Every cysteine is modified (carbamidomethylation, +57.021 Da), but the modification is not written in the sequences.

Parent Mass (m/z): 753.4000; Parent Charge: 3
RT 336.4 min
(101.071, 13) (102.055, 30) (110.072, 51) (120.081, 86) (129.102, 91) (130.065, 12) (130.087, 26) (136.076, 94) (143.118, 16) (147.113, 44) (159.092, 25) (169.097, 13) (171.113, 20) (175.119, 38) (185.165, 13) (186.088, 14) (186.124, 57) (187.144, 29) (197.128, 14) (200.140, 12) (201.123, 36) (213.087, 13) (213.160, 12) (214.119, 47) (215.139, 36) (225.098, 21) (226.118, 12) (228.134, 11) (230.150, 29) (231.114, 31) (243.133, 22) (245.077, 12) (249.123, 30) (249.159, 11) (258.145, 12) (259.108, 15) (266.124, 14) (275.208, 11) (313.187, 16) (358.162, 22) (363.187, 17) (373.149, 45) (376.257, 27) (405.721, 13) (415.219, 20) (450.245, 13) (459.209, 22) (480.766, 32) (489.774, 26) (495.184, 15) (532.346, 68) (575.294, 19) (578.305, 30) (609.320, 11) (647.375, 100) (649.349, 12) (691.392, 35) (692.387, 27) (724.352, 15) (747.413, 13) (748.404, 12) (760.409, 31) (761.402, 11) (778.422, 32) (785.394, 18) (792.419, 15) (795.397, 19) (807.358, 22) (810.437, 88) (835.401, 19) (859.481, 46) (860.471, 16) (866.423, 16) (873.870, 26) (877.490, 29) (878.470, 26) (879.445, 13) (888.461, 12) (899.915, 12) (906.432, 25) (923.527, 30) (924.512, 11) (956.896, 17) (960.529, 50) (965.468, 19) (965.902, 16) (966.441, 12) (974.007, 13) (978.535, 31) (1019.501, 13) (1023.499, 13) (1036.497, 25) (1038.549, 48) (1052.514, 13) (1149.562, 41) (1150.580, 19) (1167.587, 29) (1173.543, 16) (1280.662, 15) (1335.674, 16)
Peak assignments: Q immonium 101.071, E immonium 102.055, H immonium 110.072, y1-H2O 129.102, y1-NH3 130.087, Y immonium 136.076, y1 147.113, a2 186.124, internal TL-CO 187.144, internal TL-H2O 197.128, internal LS 201.123, b2 214.119, internal TL 215.139, internal TK 230.150, internal LE 243.133, internal ED 245.077, internal GVT 258.145, internal HQ 266.124, y2 275.208, b3 313.187, internal LED 358.162, y3 376.257, y7++ 405.721, b4 450.245, internal TLED 459.209, b9-H2O++ 480.766, b9++ 489.774, y5 532.346, y10-H2O++ 575.294, b5 578.305, y6 647.375, y17+++ 649.349, b6 691.392, p-H2O+++ 747.413, b7-H2O 760.409, b7-NH3 761.402, b7 778.422, y7-H2O 792.419, y7 810.437, b8-H2O 859.481, b8-NH3 860.471, b8 877.490, y8 923.527, b9-H2O 960.529, b9 978.535, y9 1038.549, y10 1167.587, y11 1280.662
Best hit: NVVHQLSVTLEDLYN[Deamidated]GVTKK
Estimated confidence: 90%
Also possible: -
Monoisotopic mass: 2257.1954 Da
Precursor mass error: -7.6 ppm
Share of listed intensity explained: 61%
Cleavages seen: 17 of 19
Taxon: Homo sapiens
Order not shown by the fragments: N1-V2, G16-V17

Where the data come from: This sample is of Homo sapiens origin. Experimental condition: material: ejaculated spermatozoa. Proteolysis was carried out with trypsin. The peptide ions were fragmented by HCD.